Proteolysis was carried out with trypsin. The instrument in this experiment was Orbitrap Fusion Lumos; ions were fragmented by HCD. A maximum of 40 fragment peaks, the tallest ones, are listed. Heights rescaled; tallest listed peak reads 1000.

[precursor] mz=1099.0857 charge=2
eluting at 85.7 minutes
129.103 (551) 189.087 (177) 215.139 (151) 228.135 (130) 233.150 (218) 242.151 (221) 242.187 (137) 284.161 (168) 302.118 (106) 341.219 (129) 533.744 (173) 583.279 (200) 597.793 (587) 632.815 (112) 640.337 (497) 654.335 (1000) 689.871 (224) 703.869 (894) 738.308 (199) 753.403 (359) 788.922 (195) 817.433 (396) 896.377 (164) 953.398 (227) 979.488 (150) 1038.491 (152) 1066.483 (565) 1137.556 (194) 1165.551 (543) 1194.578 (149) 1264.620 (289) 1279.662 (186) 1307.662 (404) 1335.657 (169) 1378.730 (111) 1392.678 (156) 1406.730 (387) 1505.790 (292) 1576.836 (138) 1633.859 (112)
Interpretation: KLPETGTHDSAGLVVAGLMSTL (0.90)
Modified residues: none; Chemical formula: C95H161N25O32S; Calculated mass: 2196.1460 Da; Precursor error: +4.9 ppm; Share of listed intensity explained: 60%; Specificity: one end was not made by the enzyme
Assignments:
- y2+, 233.150
- b2+, 242.187
- b9+, 979.488
- b11+, 1137.556
- b12+, 1194.578
- b12++, 597.793
- b13+, 1307.662
- b13++, 654.335
- b14+, 1406.730
- b14++, 703.869
- b15+, 1505.790
- b15++, 753.403
- b16+, 1576.836
- b16++, 788.922
- b17+, 1633.859
- b17++, 817.433
- y2-H2O+, 215.139
- a13+, 1279.662
- a14+, 1378.730
- ST internal, 189.087
- VAG internal, 228.135
- AGL internal, 242.151
- AGLV internal, 341.219